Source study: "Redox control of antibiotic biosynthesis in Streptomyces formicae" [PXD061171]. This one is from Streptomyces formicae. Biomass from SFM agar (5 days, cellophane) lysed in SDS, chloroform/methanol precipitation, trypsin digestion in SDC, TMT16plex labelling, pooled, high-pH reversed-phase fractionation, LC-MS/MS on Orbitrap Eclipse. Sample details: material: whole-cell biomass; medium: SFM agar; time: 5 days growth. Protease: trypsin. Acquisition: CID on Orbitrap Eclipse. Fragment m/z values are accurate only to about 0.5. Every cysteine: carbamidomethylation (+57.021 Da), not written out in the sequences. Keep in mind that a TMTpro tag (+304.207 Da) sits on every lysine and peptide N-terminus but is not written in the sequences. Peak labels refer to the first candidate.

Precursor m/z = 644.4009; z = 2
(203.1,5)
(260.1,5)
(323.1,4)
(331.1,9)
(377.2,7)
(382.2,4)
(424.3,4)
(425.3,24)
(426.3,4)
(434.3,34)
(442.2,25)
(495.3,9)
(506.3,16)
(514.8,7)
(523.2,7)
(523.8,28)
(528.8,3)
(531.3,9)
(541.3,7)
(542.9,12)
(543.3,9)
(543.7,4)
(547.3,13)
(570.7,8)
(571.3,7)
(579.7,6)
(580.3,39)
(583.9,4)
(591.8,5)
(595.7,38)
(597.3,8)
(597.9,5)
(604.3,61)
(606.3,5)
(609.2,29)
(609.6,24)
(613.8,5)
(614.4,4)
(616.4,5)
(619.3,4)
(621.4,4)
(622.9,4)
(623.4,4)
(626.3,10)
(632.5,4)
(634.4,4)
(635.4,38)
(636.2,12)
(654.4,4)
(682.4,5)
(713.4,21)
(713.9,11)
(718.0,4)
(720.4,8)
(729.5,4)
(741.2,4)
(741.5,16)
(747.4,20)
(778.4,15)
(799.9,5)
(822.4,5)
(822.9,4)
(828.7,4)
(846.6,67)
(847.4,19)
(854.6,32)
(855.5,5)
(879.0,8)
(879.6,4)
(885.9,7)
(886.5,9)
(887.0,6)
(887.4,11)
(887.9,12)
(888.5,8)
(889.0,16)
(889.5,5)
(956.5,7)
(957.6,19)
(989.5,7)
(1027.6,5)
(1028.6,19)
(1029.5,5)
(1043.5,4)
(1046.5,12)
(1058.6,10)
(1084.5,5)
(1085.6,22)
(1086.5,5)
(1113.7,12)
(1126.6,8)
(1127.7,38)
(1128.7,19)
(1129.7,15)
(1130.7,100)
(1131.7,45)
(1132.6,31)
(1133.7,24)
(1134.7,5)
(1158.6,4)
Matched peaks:
mz,ion
442.2,y4
541.3,y5
654.4,y6
741.5,y7
854.6,y8
434.3,b1
547.3,b2
634.4,b3
747.4,b4
846.6,b5
1113.7,b8
424.3,y4-H2O
425.3,y4-NH3
616.4,b3-H2O
729.5,b4-H2O
635.4,p-H2O++
426.3,y4-NH3 isotope
847.4,b5 isotope
855.5,y8 isotope
Candidate: EISLVPGLR
Confidence: near certain, 98%
Mods: only the fixed ones; Molecular formula: C52[13C]7H103N13[15N]2O16; Theoretical neutral mass: 1286.7883 Da; Precursor error: -0.8 ppm; Source protein: Aromatic ring-opening dioxygenase (KY5_2589c, A0A291Q7Y4); Residues: 31-39; Taxon: Streptomyces formicae; Residues whose order the peaks leave open: P6-L8